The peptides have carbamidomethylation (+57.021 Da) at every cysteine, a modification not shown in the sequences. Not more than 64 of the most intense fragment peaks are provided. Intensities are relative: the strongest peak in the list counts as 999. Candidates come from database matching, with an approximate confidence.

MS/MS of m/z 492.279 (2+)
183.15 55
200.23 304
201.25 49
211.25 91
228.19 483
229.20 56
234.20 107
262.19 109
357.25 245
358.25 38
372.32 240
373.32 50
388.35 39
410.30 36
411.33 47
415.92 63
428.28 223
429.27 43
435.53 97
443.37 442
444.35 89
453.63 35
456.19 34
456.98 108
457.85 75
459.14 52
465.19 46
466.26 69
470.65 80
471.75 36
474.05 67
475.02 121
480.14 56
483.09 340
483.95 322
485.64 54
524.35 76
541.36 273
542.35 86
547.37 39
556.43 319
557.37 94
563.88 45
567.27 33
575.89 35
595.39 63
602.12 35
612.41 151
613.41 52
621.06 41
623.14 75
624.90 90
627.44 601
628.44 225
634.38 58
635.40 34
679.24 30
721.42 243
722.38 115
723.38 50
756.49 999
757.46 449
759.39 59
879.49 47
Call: NLEALAPGAK
Estimated confidence: 0.99
Modified residues: none; Elemental formula: C43H74N12O14; Theoretical neutral mass: 982.5447 Da; Share of listed intensity explained: 70%; Bonds covered: 6 of 9
Identified fragments:
372.32	y4
443.37	y5
556.43	y6
627.44	y7
756.49	y8
435.53	y9^2
228.19	b2
357.25	b3
428.28	b4
541.36	b5
612.41	b6
211.25	b2-17
410.30	b4-18
411.33	b4-17
524.35	b5-17
595.39	b6-17
200.23	a2
483.09	p-18^2
358.25	b3 13C
373.32	y4 13C
429.27	b4 13C
444.35	y5 13C
542.35	b5 13C
557.37	y6 13C
613.41	b6 13C
628.44	y7 13C
757.46	y8 13C

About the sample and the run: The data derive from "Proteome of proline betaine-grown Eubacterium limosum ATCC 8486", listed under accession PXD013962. Material from Eubacterium limosum was analysed. Digestion enzyme: trypsin. Which instrument? Orbitrap Fusion. Fragments were measured at unit resolution, so match them within 0.5 m/z.